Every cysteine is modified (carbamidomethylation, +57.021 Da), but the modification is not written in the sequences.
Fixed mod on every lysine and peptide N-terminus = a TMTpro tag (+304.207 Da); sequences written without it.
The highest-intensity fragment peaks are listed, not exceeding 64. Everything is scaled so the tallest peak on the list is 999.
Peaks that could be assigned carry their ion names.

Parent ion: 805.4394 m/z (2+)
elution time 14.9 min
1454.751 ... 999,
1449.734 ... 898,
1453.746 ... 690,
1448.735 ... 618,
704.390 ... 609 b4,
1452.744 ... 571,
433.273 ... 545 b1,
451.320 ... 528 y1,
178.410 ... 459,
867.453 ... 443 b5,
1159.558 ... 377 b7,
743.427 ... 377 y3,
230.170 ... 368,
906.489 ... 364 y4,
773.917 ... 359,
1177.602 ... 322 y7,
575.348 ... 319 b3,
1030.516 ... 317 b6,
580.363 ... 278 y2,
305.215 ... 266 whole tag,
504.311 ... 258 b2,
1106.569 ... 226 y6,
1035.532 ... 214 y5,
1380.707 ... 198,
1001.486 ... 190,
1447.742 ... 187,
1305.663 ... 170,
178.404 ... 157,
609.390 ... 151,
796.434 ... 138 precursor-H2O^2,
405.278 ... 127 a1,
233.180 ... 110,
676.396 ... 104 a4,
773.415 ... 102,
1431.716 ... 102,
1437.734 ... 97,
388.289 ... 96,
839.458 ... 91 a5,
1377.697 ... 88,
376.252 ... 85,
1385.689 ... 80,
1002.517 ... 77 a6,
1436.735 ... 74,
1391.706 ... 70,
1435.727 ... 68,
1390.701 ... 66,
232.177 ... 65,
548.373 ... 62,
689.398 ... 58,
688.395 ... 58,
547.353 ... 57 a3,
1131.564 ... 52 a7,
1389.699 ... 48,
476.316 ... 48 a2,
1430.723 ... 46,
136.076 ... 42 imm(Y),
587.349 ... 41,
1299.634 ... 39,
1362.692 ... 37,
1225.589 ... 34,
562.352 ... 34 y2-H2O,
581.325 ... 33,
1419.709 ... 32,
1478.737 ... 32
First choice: QAAEYYEK
Confidence: 99%
Precursor mass error: -0.1 ppm
Bonds covered: 7 of 7
From protein: Interferon-induced protein with tetratricopeptide repeats 5 (IFIT5, Q13325)
Protein's organism: Homo sapiens
Observed mass: 1608.864 Da
Residues whose order the peaks leave open: none

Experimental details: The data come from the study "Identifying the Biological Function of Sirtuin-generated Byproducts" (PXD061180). Biological source: Homo sapiens. The sample: strain: HCT116; material: cell lysate; extract: soluble fraction after 48-58 °C heat gradient; multiplexed treatments: water control, O-acetyl-ADP-ribose, ADP-ribose, nicotinamide, NAD, AMP (1 mM each). Enzyme: trypsin. Acquisition: HCD on Orbitrap Fusion Lumos.